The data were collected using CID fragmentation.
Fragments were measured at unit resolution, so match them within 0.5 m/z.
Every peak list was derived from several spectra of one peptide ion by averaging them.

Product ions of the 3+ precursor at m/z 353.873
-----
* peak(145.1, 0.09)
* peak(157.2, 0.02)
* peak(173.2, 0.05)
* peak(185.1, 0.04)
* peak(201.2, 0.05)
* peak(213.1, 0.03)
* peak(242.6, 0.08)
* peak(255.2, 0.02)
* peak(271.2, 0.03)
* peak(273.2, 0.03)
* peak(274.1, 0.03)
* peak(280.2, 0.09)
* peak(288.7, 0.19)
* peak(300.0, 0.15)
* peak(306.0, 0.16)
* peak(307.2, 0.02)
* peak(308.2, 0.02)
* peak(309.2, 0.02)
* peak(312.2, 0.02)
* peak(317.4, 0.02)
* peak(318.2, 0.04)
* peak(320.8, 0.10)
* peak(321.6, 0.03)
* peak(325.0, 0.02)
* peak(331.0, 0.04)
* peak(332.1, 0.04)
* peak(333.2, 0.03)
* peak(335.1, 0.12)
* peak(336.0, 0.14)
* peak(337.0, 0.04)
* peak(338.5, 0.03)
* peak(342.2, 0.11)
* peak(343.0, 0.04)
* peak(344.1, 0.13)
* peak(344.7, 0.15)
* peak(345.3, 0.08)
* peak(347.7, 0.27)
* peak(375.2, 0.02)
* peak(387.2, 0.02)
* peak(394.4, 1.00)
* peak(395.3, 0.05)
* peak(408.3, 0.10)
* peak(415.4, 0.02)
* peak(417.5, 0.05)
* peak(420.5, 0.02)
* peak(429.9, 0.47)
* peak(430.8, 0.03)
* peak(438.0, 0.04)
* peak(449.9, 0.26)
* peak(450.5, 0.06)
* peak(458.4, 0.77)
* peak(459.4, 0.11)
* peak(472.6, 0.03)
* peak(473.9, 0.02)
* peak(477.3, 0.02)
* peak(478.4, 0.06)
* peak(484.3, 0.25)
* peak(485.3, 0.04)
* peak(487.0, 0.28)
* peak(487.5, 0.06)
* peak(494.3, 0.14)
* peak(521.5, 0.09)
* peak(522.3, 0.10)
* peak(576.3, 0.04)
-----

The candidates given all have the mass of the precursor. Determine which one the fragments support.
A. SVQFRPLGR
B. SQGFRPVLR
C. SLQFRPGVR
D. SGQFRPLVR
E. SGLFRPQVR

D, peptide SGQFRPLVR. The counts of b and y ions that match are 5 for A, 12 for B, 5 for C, 14 for D and 5 for E.

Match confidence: very strong
Ion assignments: y3 +LVR 387.2 | y4 +P 484.3 | y4²⁺ 242.6 | y5²⁺ +R 320.8 | y6²⁺ +F 394.4 | y7²⁺ +Q 458.4 | y7³⁺ 306.0 | y8²⁺ +G 487.0 | b2 +SG 145.1 | b3 +Q 273.2 | b5 +FR 576.3 | b5²⁺ 288.7 | y4+i 485.3